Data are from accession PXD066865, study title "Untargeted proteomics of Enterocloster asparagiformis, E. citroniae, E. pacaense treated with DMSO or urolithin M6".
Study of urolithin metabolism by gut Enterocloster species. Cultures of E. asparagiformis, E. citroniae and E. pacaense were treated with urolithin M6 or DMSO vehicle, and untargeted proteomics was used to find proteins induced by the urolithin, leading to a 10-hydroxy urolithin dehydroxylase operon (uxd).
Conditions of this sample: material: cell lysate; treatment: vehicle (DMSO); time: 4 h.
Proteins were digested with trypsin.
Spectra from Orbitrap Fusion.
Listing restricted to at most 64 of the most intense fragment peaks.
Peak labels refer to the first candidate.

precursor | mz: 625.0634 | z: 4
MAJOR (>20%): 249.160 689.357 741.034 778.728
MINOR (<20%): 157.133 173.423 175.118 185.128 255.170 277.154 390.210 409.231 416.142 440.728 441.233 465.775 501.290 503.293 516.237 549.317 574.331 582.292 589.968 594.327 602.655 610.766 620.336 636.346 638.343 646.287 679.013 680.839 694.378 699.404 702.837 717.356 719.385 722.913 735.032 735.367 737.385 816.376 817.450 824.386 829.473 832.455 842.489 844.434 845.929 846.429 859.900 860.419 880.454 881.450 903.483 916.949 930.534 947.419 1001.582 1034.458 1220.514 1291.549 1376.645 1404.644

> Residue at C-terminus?
It is arginine (R).

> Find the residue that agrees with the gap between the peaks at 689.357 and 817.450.
The difference is 128.093, which corresponds to lysine (K), residue mass 128.095.

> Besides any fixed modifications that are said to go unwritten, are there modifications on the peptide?
No modification to report.

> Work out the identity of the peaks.
- y1 +R, 175.118
- y3 +SQ, 390.210
- y4 +I, 503.293
- y5 +A, 574.331
- y6 +D, 689.357
- y7 +K, 817.450
- y7++, 409.231
- y8 +L, 930.534
- y8++, 465.775
- y9 +A, 1001.582
- y9++, 501.290
- y11++ +GE, 594.327
- y13++ +LS, 694.378
- y16++ +FRD, 903.483
- y16+++, 602.655
- y18+++ +ND, 679.013
- y19+++ +D, 717.356
- y20+++ +A, 741.034
- y21+++ +L, 778.728
- b2 +YL, 277.154
- a2, 249.160
- internal LA-CO, 157.133
- internal LA, 185.128
- internal ADND, 416.142

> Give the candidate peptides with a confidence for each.
YLADNDFRDLSGEALKDAISQR
Certainty: confident, 99%

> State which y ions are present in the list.
y1, y3, y4, y5, y6, y7, y8, y9, y11, y13, y16, y18, y19, y20 and y21.